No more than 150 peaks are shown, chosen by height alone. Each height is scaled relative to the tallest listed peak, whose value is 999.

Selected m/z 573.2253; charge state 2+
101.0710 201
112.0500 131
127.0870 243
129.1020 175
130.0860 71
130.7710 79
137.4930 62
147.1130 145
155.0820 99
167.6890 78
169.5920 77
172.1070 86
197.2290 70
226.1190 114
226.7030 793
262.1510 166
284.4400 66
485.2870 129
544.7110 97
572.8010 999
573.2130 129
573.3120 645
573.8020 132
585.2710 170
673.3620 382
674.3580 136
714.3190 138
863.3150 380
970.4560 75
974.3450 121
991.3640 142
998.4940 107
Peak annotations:
101.0710  Q immonium
127.0870  a2
155.0820  b2
262.1510  y2
544.7110  y9^2+
585.2710  y5
714.3190  y6
863.3150  y7
974.3450  y8-17
991.3640  y8
Candidates:
- GPQC(+45.99)EGHESR (0.99)
Modified residues: methylthio (MMTS) blocking on C4 | Molecular formula: C43H68N16O17S2 | Monoisotopic mass: 1144.4390 Da | Precursor mass error: -2.6 ppm | Share of listed intensity explained: 27% | Bonds covered: 6 of 9 | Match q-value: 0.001 | Taxon: Homo sapiens | Residues the ladder does not order: G6-E8, S9-R10

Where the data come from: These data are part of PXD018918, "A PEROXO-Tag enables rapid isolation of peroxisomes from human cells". organism=Homo sapiens. Sample conditions: strain: HEK293T; material: whole-cell lysate; extract: none (whole-cell digest); pool: Control-PEROXO and HA-PEROXO cells combined, high pH fractionated. The digest was prepared with trypsin. Mass spectrometer used: Q Exactive HF-X.